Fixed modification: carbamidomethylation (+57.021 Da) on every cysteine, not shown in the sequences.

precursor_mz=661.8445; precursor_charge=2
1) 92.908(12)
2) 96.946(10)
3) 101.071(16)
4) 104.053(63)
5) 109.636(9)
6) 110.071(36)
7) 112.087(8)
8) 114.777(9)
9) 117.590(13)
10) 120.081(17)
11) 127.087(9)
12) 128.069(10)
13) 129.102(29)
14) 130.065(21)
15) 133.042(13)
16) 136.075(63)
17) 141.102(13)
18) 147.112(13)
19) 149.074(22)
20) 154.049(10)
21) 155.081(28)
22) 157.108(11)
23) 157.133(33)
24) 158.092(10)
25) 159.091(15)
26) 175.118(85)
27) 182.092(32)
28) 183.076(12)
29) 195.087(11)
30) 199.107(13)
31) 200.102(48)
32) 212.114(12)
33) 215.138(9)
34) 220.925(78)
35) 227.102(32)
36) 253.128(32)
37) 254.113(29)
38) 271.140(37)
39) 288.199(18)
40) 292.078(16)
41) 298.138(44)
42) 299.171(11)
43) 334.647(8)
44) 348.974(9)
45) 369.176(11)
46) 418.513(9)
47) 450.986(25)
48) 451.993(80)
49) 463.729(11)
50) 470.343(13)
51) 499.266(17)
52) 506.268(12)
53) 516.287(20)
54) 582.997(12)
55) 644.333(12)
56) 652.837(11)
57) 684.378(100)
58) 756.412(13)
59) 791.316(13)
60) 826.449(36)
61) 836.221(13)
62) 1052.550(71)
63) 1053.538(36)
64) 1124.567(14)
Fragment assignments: 175.118 = y1, 516.287 = y4, 684.378 = y6, 826.449 = y8, 1052.550 = y10, 200.102 = b2, 271.140 = b3, 157.108 = y1-H2O, 158.092 = y1-NH3, 499.266 = y4-NH3, 182.092 = b2-H2O, 183.076 = b2-NH3, 253.128 = b3-H2O, 254.113 = b3-NH3, 101.071 = a1, 652.837 = parent-H2O++, 298.138 = int APE, 369.176 = int AAPE, 112.087 = Imm-R-NH3, 120.081 = Imm-F
Likeliest peptide: QAAPEAAPAPPFR
P(correct): 99%
Other contenders: none in contention
Modifications: none | Chemical formula: C60H91N17O17 | Mass error: -2.6 ppm | Bond coverage: 6 of 12 | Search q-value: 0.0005 | Protein match: DNA 3'-5' helicase (NITMOv2_2264, A0A0K2GCJ6) | Residues: 939-951 | Taxon: Nitrospira moscoviensis | Neutral mass: 1321.674 Da | Residues the ladder does not order: Q1-A2, P4-E5, P8-A9, P10-F12

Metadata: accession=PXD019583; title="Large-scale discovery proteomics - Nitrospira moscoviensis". The sample material stems from Nitrospira moscoviensis. Conditions of this sample: run type: fraction series; strain: M-1; genome: NZ_CP011801.1; material: cells; medium: NOB mineral salts medium with nitrite; setting: membrane bioreactor, steady state; extract: soluble protein fraction, high pH reversed-phase fractionated; fraction: high pH fraction 3. The enzyme used for digestion was trypsin. Mass spectrometer used: Q Exactive.